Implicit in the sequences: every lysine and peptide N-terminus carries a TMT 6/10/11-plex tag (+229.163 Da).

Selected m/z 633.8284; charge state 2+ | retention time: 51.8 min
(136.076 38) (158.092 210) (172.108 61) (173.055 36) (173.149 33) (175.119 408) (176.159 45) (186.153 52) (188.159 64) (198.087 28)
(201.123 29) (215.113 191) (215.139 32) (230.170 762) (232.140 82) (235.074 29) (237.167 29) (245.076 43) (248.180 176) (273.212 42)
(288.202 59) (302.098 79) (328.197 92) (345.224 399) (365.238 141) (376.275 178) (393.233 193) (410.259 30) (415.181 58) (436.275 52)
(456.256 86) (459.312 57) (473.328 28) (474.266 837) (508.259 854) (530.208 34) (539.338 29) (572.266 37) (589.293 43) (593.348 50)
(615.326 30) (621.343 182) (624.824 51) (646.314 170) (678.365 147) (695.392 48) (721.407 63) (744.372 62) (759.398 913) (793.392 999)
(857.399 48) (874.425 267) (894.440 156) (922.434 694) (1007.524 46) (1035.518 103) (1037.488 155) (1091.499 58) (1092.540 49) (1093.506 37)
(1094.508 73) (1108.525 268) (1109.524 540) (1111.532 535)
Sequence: YDIGDELGR
Match confidence: 65%
Close rivals: YDLGDEIGR (confidence 35%)
Peak labels for the leading candidate:
(136.076 38) [Y immonium] (158.092 210) [y1-NH3] (172.108 61) [unknown] (173.055 36) [int. GD] (173.149 33) [unknown] (175.119 408) [y1] (176.159 45) [unknown] (186.153 52) [unknown] (188.159 64) [unknown] (198.087 28) [unknown]
(201.123 29) [unknown] (215.113 191) [y2-NH3] (215.139 32) [unknown] (230.170 762) [cleaved tag] (232.140 82) [y2] (235.074 29) [unknown] (237.167 29) [unknown] (245.076 43) [int. DE] (248.180 176) [unknown] (273.212 42) [unknown]
(288.202 59) [unknown] (302.098 79) [int. GDE] (328.197 92) [y3-NH3] (345.224 399) [y3] (365.238 141) [a1] (376.275 178) [unknown] (393.233 193) [b1] (410.259 30) [unknown] (415.181 58) [int. IGDE] (436.275 52) [unknown]
(456.256 86) [y4-H2O] (459.312 57) [unknown] (473.328 28) [unknown] (474.266 837) [y4] (508.259 854) [b2] (530.208 34) [unknown] (539.338 29) [unknown] (572.266 37) [y5-NH3] (589.293 43) [y5] (593.348 50) [a3]
(615.326 30) [unknown] (621.343 182) [b3] (624.824 51) [parent-H2O++] (646.314 170) [y6] (678.365 147) [b4] (695.392 48) [unknown] (721.407 63) [unknown] (744.372 62) [unknown] (759.398 913) [y7] (793.392 999) [b5]
(857.399 48) [y8-NH3] (874.425 267) [y8] (894.440 156) [a6] (922.434 694) [b6] (1007.524 46) [a7] (1035.518 103) [b7] (1037.488 155) [unknown] (1091.499 58) [unknown] (1092.540 49) [b8] (1093.506 37) [unknown]
(1094.508 73) [unknown] (1108.525 268) [unknown] (1109.524 540) [unknown] (1111.532 535) [unknown]

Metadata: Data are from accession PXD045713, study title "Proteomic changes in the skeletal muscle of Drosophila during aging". The sample was taken from Drosophila melanogaster. Experimental condition: run type: fraction series; strain: w1118; material: thorax (skeletal muscle), male; mixed conditions: age 1 week and 8 weeks; fraction: 3. Enzyme: trypsin. The peptide ions were fragmented by HCD; the mass spectrometer was Orbitrap Fusion.